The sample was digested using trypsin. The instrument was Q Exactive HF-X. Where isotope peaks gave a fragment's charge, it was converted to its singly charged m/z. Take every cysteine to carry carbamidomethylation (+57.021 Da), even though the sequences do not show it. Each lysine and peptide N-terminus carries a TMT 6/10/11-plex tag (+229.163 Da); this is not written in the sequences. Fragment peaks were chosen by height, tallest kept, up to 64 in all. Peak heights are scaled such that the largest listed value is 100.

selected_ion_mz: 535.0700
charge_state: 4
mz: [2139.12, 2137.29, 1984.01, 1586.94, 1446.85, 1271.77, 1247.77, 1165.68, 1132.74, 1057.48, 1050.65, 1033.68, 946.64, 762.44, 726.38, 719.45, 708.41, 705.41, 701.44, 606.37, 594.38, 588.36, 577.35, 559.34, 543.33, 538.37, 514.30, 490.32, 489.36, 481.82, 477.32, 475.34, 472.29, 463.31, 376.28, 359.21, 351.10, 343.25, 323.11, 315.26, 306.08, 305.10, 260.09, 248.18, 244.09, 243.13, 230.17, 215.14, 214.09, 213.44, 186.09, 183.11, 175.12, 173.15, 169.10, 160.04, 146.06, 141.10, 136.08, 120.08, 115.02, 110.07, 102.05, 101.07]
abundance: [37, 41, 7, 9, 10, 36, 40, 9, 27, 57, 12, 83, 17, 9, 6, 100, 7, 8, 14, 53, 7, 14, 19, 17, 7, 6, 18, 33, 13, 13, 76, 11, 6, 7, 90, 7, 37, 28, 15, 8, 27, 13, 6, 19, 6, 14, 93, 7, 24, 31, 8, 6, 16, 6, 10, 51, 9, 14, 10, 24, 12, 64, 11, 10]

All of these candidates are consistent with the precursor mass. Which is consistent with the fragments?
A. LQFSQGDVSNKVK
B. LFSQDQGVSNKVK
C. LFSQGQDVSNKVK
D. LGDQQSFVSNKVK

C
b and y ions that find a matching peak: 8 for A, 9 for B, 11 for C and 6 for D.

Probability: 0.99
What each peak is: 101.07 imm Q, 120.08 imm F, 230.17 whole tag, 315.26 a1, 343.25 b1, 376.28 y1, 475.34 y2, 490.32 b2, 559.34 b3-H2O, 577.35 b3, 705.41 b4, 708.41 y9-NH3 2+, 762.44 b5, 946.64 y4, 1033.68 y5, 1132.74 y6, 1247.77 y7